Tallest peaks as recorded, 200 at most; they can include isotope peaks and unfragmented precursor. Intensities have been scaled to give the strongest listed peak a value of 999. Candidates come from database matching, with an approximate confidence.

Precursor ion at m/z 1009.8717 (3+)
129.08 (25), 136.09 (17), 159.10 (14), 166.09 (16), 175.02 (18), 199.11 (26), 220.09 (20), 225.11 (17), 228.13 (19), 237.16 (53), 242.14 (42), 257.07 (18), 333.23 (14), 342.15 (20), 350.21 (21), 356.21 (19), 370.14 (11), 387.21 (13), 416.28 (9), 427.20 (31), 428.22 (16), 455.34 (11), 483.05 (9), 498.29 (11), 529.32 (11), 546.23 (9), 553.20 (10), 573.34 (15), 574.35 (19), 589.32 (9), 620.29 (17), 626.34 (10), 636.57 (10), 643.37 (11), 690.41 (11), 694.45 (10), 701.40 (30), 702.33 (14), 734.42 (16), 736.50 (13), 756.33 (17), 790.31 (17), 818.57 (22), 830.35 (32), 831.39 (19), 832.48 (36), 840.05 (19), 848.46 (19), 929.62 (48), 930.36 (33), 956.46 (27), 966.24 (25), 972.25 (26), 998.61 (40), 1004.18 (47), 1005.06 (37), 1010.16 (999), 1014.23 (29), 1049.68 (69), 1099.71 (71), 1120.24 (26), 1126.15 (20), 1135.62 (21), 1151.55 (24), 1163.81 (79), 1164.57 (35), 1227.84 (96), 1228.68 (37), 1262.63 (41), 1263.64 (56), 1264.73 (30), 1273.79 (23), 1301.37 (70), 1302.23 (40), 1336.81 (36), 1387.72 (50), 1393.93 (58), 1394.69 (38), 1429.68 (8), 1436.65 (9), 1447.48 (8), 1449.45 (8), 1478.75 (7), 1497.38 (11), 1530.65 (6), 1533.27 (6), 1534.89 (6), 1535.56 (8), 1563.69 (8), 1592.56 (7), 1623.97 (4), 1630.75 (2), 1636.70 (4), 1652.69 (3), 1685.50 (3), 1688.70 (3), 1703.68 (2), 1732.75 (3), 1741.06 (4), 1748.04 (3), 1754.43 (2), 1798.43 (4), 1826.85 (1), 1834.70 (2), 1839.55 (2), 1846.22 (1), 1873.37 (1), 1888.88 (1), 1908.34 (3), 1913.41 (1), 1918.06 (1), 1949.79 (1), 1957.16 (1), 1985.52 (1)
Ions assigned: 1227.84 y22 2+; 1301.37 y23 2+; 1049.68 y19 2+; 1393.93 y25 2+; 1263.64 b23 2+; 1387.72 y12; 929.62 y25 3+; 1004.18 precursor-H2O 3+; 242.14 b2; 1336.81 y24 2+; 930.36 b8; 830.35 y7; 427.20 b4; 1014.23 y18 2+; 956.46 y17 2+; 972.25 y26 3+; 356.21 b3; 574.35 b5; 175.02 y1; 225.11 b2-NH3; 553.20 y14 3+; 546.23 a5; 589.32 y5; 1623.97 b15-NH3
Top hit: IQNAFKEVADALALRQSLNDQISAQQR
Reliability: 0.99
Not ruled out: nothing close
Calculated monoisotopic mass: 3026.5897 Da
Mass error: +1.2 ppm
Explained intensity: 26%
Bond coverage: 14 of 26
Neutral mass: 3026.593 Da

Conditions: The proteins underwent trypsin digestion. The spectra come from Orbitrap Fusion, and fragmentation was by HCD. Low-resolution MS/MS; allow 0.5 m/z on fragment masses.